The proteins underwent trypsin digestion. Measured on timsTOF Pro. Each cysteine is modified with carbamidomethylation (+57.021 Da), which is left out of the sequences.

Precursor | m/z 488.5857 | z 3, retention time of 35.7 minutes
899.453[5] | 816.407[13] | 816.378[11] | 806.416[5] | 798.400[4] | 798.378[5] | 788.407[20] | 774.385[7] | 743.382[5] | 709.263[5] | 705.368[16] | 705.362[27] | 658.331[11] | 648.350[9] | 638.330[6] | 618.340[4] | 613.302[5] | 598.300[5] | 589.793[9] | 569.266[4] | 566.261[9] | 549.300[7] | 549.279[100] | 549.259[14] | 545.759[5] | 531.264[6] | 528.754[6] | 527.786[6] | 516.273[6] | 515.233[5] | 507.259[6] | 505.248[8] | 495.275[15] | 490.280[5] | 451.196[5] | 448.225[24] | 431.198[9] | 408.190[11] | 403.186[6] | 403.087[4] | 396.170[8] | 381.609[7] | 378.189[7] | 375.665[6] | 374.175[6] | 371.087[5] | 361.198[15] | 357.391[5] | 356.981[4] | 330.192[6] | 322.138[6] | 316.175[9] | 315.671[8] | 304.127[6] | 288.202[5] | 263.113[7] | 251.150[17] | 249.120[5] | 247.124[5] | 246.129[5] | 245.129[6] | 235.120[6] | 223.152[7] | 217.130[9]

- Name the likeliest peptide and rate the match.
  LHPFYTGVTSWR [near certain, 99%]

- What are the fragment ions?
  y2+ 361.20; y3+ 448.23; y4+ 549.28; y5+ 648.35; y6+ 705.37; y7+ 806.42; b2+ 251.15; b4+ 495.28; b5+ 658.33; b7+ 816.41; y3-NH3+ 431.20; y4-H2O+ 531.26; y5-H2O++ 315.67; y7-H2O+ 788.41; y10-H2O++ 598.30; b3-H2O+ 330.19; b7-H2O+ 798.40; a2+ 223.15; internal-HP 235.12; internal-PF 245.13; internal-YTG-H2O 304.13; internal-YTG 322.14; internal-PFY 408.19; internal-PFYTG 566.26

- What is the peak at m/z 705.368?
  mz=705.368; ion=y6+; description=the last 6 residues (GVTSWR), charge 1+

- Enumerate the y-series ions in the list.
  y2, y3, y4, y5, y6 and y7.

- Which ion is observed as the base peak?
  m/z 549.279, ion y4+, the last 4 residues (TSWR), charge 1+.

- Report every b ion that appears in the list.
  b2, b4, b5 and b7.